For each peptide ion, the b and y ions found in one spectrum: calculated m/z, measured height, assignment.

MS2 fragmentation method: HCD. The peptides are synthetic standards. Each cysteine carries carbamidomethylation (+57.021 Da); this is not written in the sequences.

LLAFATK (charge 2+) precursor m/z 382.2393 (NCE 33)
pk 147.113 17 = y1; pk 227.175 23 = b2; pk 248.160 41 = y2; pk 298.213 2 = b3; pk 319.198 33 = y3;
pk 466.266 25 = y4; pk 537.303 100 = y5; pk 650.387 38 = y6

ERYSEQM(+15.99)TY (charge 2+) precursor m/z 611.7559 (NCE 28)
pk 182.081 46 = y1; pk 283.129 83 = y2; pk 286.151 13 = b2; pk 333.148 1 = b5++; pk 397.177 16 = b6++;
pk 430.164 13 = y3; pk 449.214 6 = b3; pk 470.695 39 = b7++; pk 521.219 16 = b8++; pk 536.246 13 = b4;
pk 558.223 4 = y4; pk 665.289 47 = b5; pk 793.348 100 = b6; pk 937.361 2 = y7; pk 940.383 85 = b7;
pk 1041.431 25 = b8

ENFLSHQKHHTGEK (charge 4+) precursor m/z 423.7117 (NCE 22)
pk 147.113 6 = y1; pk 217.616 1 = y4++; pk 244.093 1 = b2; pk 286.145 6 = y5++; pk 333.177 2 = y3;
pk 354.675 2 = y6++; pk 367.856 7 = y9+++; pk 396.867 100 = y10+++; pk 418.722 5 = y7++; pk 434.562 69 = y11+++;
pk 482.752 2 = y8++; pk 483.585 68 = y12+++; pk 521.599 11 = y13+++; pk 594.797 8 = y10++